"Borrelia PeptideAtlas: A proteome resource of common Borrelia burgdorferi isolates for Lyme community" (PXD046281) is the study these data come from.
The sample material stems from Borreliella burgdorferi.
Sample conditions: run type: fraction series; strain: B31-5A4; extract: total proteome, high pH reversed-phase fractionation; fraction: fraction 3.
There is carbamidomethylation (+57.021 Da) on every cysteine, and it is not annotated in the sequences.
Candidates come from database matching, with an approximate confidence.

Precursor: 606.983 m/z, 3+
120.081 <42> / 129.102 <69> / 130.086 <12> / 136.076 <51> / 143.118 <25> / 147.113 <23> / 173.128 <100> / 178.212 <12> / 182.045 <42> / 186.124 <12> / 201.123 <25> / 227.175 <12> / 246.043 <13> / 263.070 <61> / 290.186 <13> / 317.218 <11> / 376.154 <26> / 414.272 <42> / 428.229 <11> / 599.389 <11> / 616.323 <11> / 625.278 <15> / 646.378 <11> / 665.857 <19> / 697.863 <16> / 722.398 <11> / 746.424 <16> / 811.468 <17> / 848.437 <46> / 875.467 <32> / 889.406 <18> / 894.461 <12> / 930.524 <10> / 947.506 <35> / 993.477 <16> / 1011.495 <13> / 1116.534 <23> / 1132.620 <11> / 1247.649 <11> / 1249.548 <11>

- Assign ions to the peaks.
  147.113 -> y_1, 317.218 -> y_3, 414.272 -> y_4, 599.389 -> y_6, 746.424 -> y_7, 875.467 -> y_8, 616.323 -> y_11++, 665.857 -> y_12++, 722.398 -> y_13++, 263.070 -> b_2, 376.154 -> b_3, 129.102 -> y_1-H2O, 130.086 -> y_1-NH3, 811.468 -> y_8-CH4SO

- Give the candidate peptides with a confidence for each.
  * DM[Oxidation]LLVENIEM[Oxidation]GKPGLK - 99%

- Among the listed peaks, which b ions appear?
  b2 and b3.

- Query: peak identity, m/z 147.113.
  The peak at m/z 147.113 is y_1: the last residue (K), charge 1+.

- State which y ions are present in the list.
  y1, y3, y4, y6, y7, y8, y11, y12 and y13.